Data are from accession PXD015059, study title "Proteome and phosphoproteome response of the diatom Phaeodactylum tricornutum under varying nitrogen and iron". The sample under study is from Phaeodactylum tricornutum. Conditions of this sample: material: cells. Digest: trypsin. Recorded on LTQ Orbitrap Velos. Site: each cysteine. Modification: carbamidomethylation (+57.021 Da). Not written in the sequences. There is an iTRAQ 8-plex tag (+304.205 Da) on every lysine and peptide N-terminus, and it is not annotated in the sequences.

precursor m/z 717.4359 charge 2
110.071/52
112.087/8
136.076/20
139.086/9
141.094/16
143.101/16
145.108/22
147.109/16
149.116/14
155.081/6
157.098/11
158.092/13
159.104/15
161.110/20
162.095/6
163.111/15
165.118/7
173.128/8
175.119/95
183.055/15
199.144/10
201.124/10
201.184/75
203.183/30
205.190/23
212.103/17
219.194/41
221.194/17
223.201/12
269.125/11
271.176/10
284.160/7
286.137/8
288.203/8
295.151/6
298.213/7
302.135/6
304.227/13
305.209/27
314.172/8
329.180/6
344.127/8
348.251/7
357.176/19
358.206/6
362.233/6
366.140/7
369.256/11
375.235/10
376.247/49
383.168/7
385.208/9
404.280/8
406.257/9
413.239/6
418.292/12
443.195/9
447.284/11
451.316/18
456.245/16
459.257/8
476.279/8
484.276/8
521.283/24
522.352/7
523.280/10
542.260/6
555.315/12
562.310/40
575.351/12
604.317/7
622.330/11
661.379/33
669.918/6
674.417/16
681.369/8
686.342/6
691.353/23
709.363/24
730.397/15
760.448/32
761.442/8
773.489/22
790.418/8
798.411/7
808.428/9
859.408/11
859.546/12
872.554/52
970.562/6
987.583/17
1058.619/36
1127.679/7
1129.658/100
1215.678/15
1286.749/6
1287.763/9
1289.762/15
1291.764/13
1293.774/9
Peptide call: AADVVVVTSIR, near certain, 99%
Chemical formula: C56[13C]7H112N17[15N]O19; Calculated mass: 1432.8556 Da; Intensity explained: 34%; Protein's organism: Phaeodactylum tricornutum; Order taken from the database: none
Assignments:
  112.087 Imm-R-NH3
  158.092 y1-NH3
  175.119 y1
  271.176 y2-NH3
  286.137 internal ADV
  288.203 y2
  298.213 internal VVV
  305.209 tag ion
  314.172 internal DVV
  348.251 a1
  358.206 y3-NH3
  375.235 y3
  376.247 b1
  385.208 internal ADVV
  413.239 internal DVVV
  447.284 b2
  459.257 y4-NH3
  476.279 y4
  562.310 b3
  575.351 y5
  661.379 b4
  674.417 y6
  760.448 b5
  773.489 y7
  872.554 y8
  970.562 y9-NH3
  987.583 y9
  1058.619 y10